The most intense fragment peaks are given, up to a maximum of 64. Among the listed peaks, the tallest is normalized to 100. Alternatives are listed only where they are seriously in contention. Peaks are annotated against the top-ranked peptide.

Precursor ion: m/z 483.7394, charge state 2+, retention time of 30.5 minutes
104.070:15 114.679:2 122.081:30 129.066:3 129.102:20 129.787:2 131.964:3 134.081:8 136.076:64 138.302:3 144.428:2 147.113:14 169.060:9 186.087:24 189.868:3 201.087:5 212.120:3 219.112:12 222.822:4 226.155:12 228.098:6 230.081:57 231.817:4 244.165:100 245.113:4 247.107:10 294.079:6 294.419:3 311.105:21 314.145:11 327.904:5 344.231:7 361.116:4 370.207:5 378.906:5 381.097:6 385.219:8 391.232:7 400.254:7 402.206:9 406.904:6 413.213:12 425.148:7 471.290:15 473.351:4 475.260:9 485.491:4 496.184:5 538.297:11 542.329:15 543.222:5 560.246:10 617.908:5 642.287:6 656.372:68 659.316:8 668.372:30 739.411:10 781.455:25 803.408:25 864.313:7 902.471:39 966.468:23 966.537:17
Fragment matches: y1 +K = 147.11; y2 +P = 244.17; y4 +GV = 400.25; y5 +A = 471.29; y6 +A = 542.33; y7 +N = 656.37; y8 +M(ox) = 803.41; y8²⁺ = 402.21; b2 +YM(ox) = 311.11; b3 +N = 425.15; b4 +A = 496.18; y1-H2O = 129.10; y2-H2O = 226.16; y8-CH4SO = 739.41; y8-CH4SO²⁺ = 370.21; b2-CH4SO = 247.11; b6-CH4SO = 560.25; b7-CH4SO = 659.32; prec = 966.47; int. NAAG = 314.15; Y immonium = 136.08
Top candidate: YM(ox)NAAGVPK
Confidence: 0.99
PTMs: oxidation on M2; Molecular formula: C42H67N11O13S; Mass error: +0.2 ppm; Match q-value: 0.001; Observed mass: 965.464 Da; Stretches of unproven order: G6-V7

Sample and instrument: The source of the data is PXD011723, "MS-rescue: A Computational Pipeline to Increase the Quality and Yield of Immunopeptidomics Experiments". The sample under study is from Homo sapiens. Detergent lysis, W6/32 anti-HLA class I immunoprecipitation, acid elution, reversed-phase prefractionation pooled into two fractions (odd/even), nano-UPLC-MS/MS on Orbitrap Fusion Lumos, unspecific cleavage, label-free. These peptides were analyzed without prior protease digestion. Instrument used: Orbitrap Fusion Lumos.